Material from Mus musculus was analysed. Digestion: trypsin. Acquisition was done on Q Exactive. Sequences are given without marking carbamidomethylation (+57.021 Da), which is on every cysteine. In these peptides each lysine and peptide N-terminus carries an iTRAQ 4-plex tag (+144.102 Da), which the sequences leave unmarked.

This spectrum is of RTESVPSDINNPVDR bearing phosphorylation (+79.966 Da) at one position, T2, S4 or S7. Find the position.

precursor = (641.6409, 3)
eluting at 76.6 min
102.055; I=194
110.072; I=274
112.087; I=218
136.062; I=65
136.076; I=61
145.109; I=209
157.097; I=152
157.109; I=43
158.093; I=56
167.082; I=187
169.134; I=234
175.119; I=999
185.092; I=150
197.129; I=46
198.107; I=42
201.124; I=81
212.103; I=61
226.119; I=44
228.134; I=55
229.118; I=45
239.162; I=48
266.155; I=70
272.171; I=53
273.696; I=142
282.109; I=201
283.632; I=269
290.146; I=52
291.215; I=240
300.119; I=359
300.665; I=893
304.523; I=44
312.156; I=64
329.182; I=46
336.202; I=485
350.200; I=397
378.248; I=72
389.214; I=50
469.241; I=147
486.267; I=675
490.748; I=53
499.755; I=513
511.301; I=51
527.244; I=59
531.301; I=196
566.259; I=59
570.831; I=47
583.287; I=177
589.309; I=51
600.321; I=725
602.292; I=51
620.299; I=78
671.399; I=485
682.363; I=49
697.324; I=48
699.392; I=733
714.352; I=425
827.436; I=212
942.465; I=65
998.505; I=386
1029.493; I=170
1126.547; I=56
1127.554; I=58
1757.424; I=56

The peptide is RTES(ph)VPSDINNPVDR; the site is S4. It is S4, and not T2, that fits b3++ at 266.155 and b3+ at 531.301. Evidence: y9+ at 1029.493 and y10+ at 1126.547. Fits S4. Does not fit S7.

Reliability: high, 99%
Fragment annotation: y1+ = 175.119 | y2+ = 290.146 | y3+ = 389.214 | y4+ = 486.267 | y6+ = 714.352 | y7+ = 827.436 | y8+ = 942.465 | y9+ = 1029.493 | y10+ = 1126.547 | b3+ = 531.301 | b3++ = 266.155 | y1-H2O+ = 157.109 | y1-NH3+ = 158.093 | y4-NH3+ = 469.241 | y5-NH3+ = 583.287 | y6-NH3+ = 697.324 | b4-H3PO4++ = 300.665 | b5-H3PO4+ = 699.392 | b5-H3PO4++ = 350.200 | b8-H3PO4+ = 998.505 | b8-H3PO4++ = 499.755 | int. PS-CO = 157.097 | int. PS-H2O = 167.082 | int. VP-CO = 169.134 | int. PS = 185.092 | int. VP = 197.129 | int. DI-CO = 201.124 | int. NP = 212.103 | int. IN = 228.134 | int. DI = 229.118 | int. PSD-H2O = 282.109 | int. PSD = 300.119 | int. PVD = 312.156 | int. PSDIN = 527.244 | imm. E = 102.055 | imm. R-NH3 = 112.087 | tag ion = 145.109 | y10+ 13C = 1127.554